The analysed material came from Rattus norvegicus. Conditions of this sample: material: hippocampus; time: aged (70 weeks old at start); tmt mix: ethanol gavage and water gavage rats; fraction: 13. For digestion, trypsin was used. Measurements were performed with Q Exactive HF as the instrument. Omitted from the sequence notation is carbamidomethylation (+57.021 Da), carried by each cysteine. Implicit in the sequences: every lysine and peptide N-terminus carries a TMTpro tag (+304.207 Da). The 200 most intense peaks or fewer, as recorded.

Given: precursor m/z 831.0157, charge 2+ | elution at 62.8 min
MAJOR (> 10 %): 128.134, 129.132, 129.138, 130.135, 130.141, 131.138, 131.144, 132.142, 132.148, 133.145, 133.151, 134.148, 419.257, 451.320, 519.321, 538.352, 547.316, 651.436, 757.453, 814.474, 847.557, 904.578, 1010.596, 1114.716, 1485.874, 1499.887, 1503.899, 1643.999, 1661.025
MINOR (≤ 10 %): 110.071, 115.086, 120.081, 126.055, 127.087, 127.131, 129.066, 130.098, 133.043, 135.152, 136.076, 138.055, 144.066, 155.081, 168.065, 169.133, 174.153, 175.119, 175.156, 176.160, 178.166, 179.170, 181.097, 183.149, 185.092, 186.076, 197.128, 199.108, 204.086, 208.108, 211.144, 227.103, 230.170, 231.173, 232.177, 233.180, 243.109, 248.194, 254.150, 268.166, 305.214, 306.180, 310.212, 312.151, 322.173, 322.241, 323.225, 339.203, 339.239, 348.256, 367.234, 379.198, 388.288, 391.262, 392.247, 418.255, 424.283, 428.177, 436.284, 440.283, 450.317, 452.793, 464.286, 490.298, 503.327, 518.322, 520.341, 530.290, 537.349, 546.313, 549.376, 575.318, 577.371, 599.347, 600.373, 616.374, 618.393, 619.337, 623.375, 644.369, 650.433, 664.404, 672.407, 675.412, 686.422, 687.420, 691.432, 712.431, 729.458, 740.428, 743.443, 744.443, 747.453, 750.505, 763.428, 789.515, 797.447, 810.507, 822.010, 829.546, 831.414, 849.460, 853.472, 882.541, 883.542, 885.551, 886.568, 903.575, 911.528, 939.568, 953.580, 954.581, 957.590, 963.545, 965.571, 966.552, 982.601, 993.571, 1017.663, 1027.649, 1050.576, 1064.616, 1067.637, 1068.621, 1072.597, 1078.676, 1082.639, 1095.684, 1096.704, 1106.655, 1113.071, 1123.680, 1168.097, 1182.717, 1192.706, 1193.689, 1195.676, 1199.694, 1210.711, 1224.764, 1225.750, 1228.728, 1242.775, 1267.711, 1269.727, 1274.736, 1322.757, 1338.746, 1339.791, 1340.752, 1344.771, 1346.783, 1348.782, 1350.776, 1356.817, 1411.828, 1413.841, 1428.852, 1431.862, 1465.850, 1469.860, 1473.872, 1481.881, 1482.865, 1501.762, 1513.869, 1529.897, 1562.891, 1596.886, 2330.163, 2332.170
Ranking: {"NQPLGPVLSK": 0.99}
Mods: only the fixed ones | Elemental formula: C63[13C]14H131N15[15N]4O20 | Calculated mass: 1660.0169 Da | Error: -0.0 ppm | Cleavages seen: 9 of 9 | Protein match: SHC-transforming protein 3 (Shc3, O70143) | Residues: 462-471 | Stretches of unproven order: none
Peak annotations: 127.09 -> int. GP-CO; 127.13 -> reporter ion; 128.13 -> reporter ion; 129.13 -> reporter ion; 129.14 -> reporter ion; 130.14 -> reporter ion; 130.14 -> reporter ion; 131.14 -> reporter ion; 131.14 -> reporter ion; 132.14 -> reporter ion; 132.15 -> reporter ion; 133.15 -> reporter ion; 133.15 -> reporter ion; 134.15 -> reporter ion; 135.15 -> reporter ion; 155.08 -> int. GP; 169.13 -> int. PV-CO; 183.15 -> int. PL-CO; 197.13 -> int. PV; 211.14 -> int. PL; 254.15 -> int. GPV; 268.17 -> int. PLG; 305.21 -> cleaved tag; 310.21 -> int. PVL; 339.20 -> int. QPL; 367.23 -> int. LGPV; 391.26 -> a1; 419.26 -> b1; 424.28 -> y5²⁺; 451.32 -> y1; 452.79 -> y6²⁺; 464.29 -> int. PLGPV; 519.32 -> a2; 520.34 -> y2-H2O; 530.29 -> b2-NH3; 538.35 -> y2; 547.32 -> b2; 577.37 -> int. PLGPVL; 616.37 -> a3; 644.37 -> b3; 651.44 -> y3; 729.46 -> a4; 740.43 -> b4-NH3; 750.51 -> y4; 757.45 -> b4; 797.45 -> b5-NH3; 814.47 -> b5; 822.01 -> parent-H2O²⁺; 847.56 -> y5; 886.57 -> y6-H2O; 904.58 -> y6; 911.53 -> b6; 982.60 -> a7; 993.57 -> b7-NH3; 1010.60 -> b7; 1017.66 -> y7; 1095.68 -> a8; 1096.70 -> y8-H2O; 1106.66 -> b8-NH3; 1114.72 -> y8; 1123.68 -> b8; 1182.72 -> a9; 1192.71 -> b9-H2O; 1193.69 -> b9-NH3; 1210.71 -> b9; 1224.76 -> y9-H2O; 1225.75 -> y9-NH3; 1242.78 -> y9; 1661.03 -> parent